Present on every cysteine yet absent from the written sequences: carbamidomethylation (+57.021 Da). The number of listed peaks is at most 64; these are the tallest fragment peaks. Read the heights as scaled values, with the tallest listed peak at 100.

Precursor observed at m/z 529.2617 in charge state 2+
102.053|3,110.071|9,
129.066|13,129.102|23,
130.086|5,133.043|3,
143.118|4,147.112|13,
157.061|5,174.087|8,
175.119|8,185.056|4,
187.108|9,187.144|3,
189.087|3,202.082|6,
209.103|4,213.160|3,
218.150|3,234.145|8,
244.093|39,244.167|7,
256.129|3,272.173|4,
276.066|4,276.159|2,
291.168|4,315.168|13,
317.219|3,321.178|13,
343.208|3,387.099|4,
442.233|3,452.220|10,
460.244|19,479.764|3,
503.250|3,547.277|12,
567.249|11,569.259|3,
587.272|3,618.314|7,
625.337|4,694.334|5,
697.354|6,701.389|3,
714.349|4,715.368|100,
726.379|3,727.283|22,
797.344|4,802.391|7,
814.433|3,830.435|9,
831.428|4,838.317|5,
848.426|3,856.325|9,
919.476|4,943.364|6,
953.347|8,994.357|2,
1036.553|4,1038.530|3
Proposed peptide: GADVPASPSEK [high, 99%]
Modifications: none
Chemical formula: C44H72N12O18
Precursor mass error: +0.1 ppm
Intensity explained: 47%
Bonds covered: 8 of 10
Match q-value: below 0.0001
Protein match: Uncharacterized protein (g.24719, A0A1B6F3W6)
Order taken from the database: G1-A2, P8-S9
Assigned peaks:
129.066,b2
129.102,y1-H2O
130.086,y1-NH3
147.112,y1
244.093,b3
256.129,internal PAS
276.159,y2
442.233,y4-H2O
460.244,y4
547.277,y5
569.259,internal PASPSE
618.314,y6
697.354,y7-H2O
715.368,y7
814.433,y8

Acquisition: Recorded for this sample: organism: Cuerna striata; material: spermatostyles (pooled from several males); extract: SDS-PAGE gel slice, in-gel tryptic digest; fraction: gel slice 4. Cleaved with trypsin. The measurements were made on Orbitrap Fusion Lumos.